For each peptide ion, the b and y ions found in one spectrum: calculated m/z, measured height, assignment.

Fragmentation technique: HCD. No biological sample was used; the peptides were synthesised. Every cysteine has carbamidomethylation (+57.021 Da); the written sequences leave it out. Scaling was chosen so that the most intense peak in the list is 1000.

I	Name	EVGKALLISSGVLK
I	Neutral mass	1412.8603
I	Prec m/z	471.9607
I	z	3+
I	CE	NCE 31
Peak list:
(590.35, 1000) y6; (260.20, 290) y2; (503.32, 270) y5; (703.43, 250) y7; (711.44, 150) b7; (147.11, 140) y1
(416.29, 140) y4; (229.12, 90) b2; (598.36, 70) b6; (593.38, 50) y12^2; (816.52, 50) y8; (295.68, 40) y6^2
(359.27, 30) y3; (252.16, 20) y5^2; (352.22, 20) y7^2; (929.60, 20) y9; (1000.64, 20) y10; (528.31, 10) b11^2
END

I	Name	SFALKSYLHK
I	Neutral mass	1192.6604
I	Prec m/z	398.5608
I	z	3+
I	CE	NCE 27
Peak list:
(480.29, 1000) y8^2; (647.35, 413) y5; (775.45, 365) y6; (147.11, 349) y1; (388.23, 317) y6^2; (235.11, 270) b2
(284.17, 206) y2; (553.82, 206) y9^2; (444.77, 190) y7^2; (397.26, 95) y3; (306.14, 63) b3; (324.18, 63) y5^2
(560.32, 63) y4
END

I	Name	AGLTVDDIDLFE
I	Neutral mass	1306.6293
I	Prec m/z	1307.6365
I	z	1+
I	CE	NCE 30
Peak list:
(672.32, 1000) b7; (343.20, 570) b4; (900.43, 570) b9; (557.29, 510) b6; (442.27, 460) b5; (785.40, 310) b8
(242.15, 300) b3
END

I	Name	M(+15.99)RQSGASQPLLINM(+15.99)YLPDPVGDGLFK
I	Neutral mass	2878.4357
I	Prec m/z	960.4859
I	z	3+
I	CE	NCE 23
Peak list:
(1044.54, 1000) y10; (961.01, 974) y17^2; (862.38, 410) b8; (780.39, 256) b14^2; (832.46, 231) y8; (593.31, 205) b11^2
(918.46, 205) b16^2; (1157.62, 179) y11; (522.77, 154) y10^2; (536.76, 154) b10^2; (861.92, 154) b15^2; (1298.69, 154) b12
(1320.68, 154) y12; (1185.60, 128) b11; (636.34, 103) y6; (847.93, 103) y15^2; (1072.52, 103) b10; (579.31, 77) y5
(649.85, 77) b12^2; (904.47, 77) y16^2; (1581.76, 77) y14; (294.18, 51) y2; (464.29, 51) y4; (480.22, 51) b9^2
(706.87, 51) b13^2; (947.48, 51) y9; (1009.54, 51) y18^2; (1412.73, 51) b13; (1467.72, 51) y13; (416.73, 26) y8^2
(647.29, 26) b6; (1224.63, 26) y23^2; (1694.85, 26) y15; (1835.91, 26) b16
END

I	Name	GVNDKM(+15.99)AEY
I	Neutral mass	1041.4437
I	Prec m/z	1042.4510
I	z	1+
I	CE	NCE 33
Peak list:
(386.17, 1000) b4; (661.30, 656) b6; (732.33, 473) b7; (514.26, 462) b5; (861.38, 462) b8; (657.29, 290) y5
(157.10, 280) b2; (271.14, 280) b3; (886.36, 204) y7; (772.32, 140) y6
END

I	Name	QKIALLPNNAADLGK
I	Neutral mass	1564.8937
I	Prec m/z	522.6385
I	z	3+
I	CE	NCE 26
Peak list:
(450.23, 1000) y9^2; (899.46, 250) y9; (667.45, 180) b6; (503.28, 150) y5; (688.36, 120) y7; (554.37, 110) b5
(574.32, 100) y6; (802.41, 100) y8; (317.22, 70) y3; (506.77, 70) y10^2; (334.23, 50) b6^2; (204.13, 30) y2
(432.25, 30) y4; (147.11, 20) y1; (277.69, 20) b5^2; (496.80, 20) b9^2; (370.24, 10) b3; (382.76, 10) b7^2
(441.28, 10) b4; (532.32, 10) b10^2; (719.42, 10) y14^2
END

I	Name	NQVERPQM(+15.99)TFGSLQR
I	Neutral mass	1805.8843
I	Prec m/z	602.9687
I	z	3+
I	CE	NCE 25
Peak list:
(782.90, 1000) y13^2; (733.36, 451) y12^2; (243.11, 281) b2; (560.32, 159) y5; (342.18, 73) b3; (668.84, 73) y11^2
(852.43, 73) b7; (707.38, 61) y6; (724.37, 61) b6; (590.79, 49) y10^2; (808.43, 49) y7; (175.12, 37) y1
(503.29, 24) y4; (627.32, 24) b5; (354.20, 12) y6^2; (550.76, 12) b9^2; (846.93, 12) y14^2; (955.47, 12) y8
END

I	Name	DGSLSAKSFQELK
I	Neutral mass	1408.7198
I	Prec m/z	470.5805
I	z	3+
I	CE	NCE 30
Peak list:
(519.28, 1000) y9^2; (619.34, 440) y11^2; (647.85, 370) y12^2; (147.11, 360) y1; (575.83, 360) y10^2; (260.20, 250) y2
(751.40, 240) y6; (173.06, 200) b2; (440.25, 170) y7^2; (475.77, 160) y8^2; (260.09, 150) b3; (664.37, 70) y5
(517.30, 50) y4; (879.49, 50) y7; (389.24, 40) y3; (1037.56, 40) y9; (950.53, 30) y8
END

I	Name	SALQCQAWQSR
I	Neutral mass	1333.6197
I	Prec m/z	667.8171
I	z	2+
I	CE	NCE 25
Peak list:
(935.42, 1000) y7; (588.78, 500) y9^2; (576.29, 480) y4; (647.33, 430) y5; (1063.47, 430) y8; (390.21, 390) y3
(775.38, 380) y6; (532.24, 360) y8^2; (262.15, 310) y2; (272.16, 250) b3; (400.22, 170) b4; (159.08, 150) b2
(759.35, 120) b7; (560.25, 100) b5; (175.12, 80) y1; (468.21, 60) y7^2; (688.31, 60) b6; (945.42, 60) b8
(1176.56, 60) y9; (1073.48, 50) b9; (624.30, 30) y10^2; (1160.52, 20) b10
END

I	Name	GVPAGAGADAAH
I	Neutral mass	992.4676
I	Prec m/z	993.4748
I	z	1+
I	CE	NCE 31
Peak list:
(837.38, 1000) y10; (541.24, 220) y6; (669.30, 220) y8; (156.08, 210) y1; (838.41, 160) b11; (413.18, 150) y4
(298.15, 140) y3; (767.37, 110) b10; (227.11, 90) y2; (484.22, 80) y5; (453.25, 50) b6; (612.27, 50) y7
(696.33, 40) b9; (740.33, 30) y9
END